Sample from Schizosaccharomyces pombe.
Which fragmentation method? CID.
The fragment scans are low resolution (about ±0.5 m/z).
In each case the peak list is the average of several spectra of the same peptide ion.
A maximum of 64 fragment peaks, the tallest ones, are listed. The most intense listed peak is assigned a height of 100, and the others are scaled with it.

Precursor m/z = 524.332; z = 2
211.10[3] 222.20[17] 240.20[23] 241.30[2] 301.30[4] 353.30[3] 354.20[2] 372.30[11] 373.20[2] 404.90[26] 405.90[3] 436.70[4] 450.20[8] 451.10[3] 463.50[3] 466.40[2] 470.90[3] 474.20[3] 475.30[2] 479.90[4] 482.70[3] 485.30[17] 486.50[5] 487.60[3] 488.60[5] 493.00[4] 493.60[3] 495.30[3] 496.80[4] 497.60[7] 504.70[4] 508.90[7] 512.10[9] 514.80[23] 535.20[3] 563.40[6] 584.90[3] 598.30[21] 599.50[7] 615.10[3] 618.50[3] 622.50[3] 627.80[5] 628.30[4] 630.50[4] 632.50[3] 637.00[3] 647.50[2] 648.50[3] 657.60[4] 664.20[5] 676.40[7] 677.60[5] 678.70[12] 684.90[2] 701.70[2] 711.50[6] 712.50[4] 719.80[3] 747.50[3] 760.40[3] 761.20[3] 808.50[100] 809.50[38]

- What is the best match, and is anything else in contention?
  E[-18.0106]KPILLAGPK, 0.99

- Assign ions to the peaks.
  222.20 b2-18 | 240.20 b2 | 301.30 y3 | 372.30 y4 | 373.20 y4 M+1 | 404.90 y8^2 | 450.20 b4 | 451.10 b4 M+1 | 485.30 y5 | 563.40 b5 | 598.30 y6 | 676.40 b6 | 711.50 y7 | 712.50 y7 M+1 | 747.50 b7 | 808.50 y8 | 809.50 y8 M+1

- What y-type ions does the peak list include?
  y3, y4, y5, y6, y7 and y8.